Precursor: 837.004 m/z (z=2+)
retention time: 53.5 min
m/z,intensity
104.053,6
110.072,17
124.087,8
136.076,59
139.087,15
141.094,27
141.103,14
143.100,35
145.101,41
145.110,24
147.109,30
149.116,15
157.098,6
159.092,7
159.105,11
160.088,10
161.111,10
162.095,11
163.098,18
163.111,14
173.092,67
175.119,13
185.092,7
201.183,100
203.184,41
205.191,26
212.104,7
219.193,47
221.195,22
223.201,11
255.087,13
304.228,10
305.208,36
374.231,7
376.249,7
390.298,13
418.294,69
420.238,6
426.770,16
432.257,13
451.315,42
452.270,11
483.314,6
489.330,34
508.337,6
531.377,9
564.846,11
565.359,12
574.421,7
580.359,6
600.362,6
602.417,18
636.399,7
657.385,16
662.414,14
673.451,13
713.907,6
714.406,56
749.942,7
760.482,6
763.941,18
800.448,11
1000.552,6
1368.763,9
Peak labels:
y1: 451.315
y2: 580.359
y4: 800.448
y6: 1000.552
b1: 418.294
b2: 489.330
b3: 602.417
b4: 673.451
b5: 760.482
a1: 390.298
a3: 574.421
imm. Y: 136.076
tag ion: 305.208
Plausible peptides:
#1 [iTRAQ8plex]-LALASLGYEK[iTRAQ8plex] [near certain, 99%]
PTMs: an iTRAQ 8-plex tag on the N-terminus and an iTRAQ 8-plex tag on K10
Chemical formula: C63[13C]14H129N17[15N]2O21
Monoisotopic mass: 1672.0021 Da
Bonds covered: 8 of 9
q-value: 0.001
Order taken from the database: G7-Y8

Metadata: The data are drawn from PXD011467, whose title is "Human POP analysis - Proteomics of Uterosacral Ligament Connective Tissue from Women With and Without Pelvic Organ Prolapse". The origin of the sample is Homo sapiens. Sample details: material: uterosacral ligament connective tissue. The protein sample was treated with trypsin for digestion. MS used: Q Exactive.